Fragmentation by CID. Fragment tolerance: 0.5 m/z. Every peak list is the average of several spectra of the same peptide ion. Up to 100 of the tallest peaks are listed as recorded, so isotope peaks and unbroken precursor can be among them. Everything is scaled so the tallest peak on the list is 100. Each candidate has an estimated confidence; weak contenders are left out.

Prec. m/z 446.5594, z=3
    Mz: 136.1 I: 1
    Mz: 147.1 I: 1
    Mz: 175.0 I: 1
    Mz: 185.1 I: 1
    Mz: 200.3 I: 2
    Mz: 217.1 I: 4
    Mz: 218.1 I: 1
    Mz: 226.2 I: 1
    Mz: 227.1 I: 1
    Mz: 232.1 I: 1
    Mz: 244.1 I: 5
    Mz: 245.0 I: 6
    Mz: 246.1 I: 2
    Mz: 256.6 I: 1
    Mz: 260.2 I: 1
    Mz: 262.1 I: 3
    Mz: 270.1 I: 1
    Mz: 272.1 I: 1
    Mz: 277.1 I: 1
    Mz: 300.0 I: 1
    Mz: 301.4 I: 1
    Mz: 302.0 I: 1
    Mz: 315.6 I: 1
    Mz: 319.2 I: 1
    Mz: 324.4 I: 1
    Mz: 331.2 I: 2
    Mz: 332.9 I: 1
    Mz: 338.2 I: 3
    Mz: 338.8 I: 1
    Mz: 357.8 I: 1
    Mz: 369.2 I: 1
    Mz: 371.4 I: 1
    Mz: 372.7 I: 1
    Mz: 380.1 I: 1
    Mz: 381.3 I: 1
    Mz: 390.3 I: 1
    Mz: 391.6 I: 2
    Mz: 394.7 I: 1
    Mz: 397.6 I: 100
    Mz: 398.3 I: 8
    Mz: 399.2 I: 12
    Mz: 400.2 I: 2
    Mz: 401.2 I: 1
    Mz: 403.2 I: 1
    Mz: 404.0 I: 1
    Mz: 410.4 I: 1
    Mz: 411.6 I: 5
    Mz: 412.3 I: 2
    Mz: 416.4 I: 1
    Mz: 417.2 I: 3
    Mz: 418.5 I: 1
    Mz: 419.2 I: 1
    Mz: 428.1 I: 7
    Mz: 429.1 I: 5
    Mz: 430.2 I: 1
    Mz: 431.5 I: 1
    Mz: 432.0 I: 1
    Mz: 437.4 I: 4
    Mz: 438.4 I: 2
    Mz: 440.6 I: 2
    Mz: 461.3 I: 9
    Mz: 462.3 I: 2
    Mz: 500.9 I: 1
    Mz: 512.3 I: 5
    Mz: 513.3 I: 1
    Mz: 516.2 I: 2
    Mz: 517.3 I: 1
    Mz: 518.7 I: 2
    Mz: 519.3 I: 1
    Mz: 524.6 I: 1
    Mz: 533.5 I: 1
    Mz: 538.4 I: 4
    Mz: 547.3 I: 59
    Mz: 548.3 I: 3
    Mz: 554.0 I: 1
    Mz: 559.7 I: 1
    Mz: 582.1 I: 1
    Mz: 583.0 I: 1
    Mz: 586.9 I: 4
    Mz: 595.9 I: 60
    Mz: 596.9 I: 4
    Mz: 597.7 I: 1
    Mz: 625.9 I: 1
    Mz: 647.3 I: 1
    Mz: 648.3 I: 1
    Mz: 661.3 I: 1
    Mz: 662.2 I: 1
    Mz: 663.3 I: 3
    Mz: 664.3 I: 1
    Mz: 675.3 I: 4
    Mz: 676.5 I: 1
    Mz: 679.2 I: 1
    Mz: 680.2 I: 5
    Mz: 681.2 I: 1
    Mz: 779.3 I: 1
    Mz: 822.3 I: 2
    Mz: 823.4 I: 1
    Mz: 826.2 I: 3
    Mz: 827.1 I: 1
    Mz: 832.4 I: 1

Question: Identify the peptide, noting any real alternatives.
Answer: FPGDVFYLHSR, 0.99

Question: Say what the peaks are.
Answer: 262.1: y2, 399.2: y3, 512.3: y4, 675.3: y5, 338.2: y5²⁺, 411.6: y6²⁺, 547.3: y9²⁺, 595.9: y10²⁺, 397.6: y10³⁺, 417.2: b4, 516.2: b5, 663.3: b6, 826.2: b7, 244.1: y2-H2O, 217.1: a2, 461.3: y7²⁺ or b8-H2O²⁺, 400.2: y3 isotope, 513.3: y4 isotope, 517.3: b5 isotope, 664.3: b6 isotope, 827.1: b7 isotope

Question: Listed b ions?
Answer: b4, b5, b6 and b7.

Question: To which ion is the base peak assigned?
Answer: The peak at m/z 397.6 comes from y10³⁺, that is, the last 10 residues (PGDVFYLHSR), charge 3+.

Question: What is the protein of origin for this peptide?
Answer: ATP synthase subunit alpha (atpA, P0ABB0), residues 286 to 296.

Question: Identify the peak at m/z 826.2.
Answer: m/z 826.2 is labelled b7, which refers to the first 7 residues (FPGDVFY), charge 1+.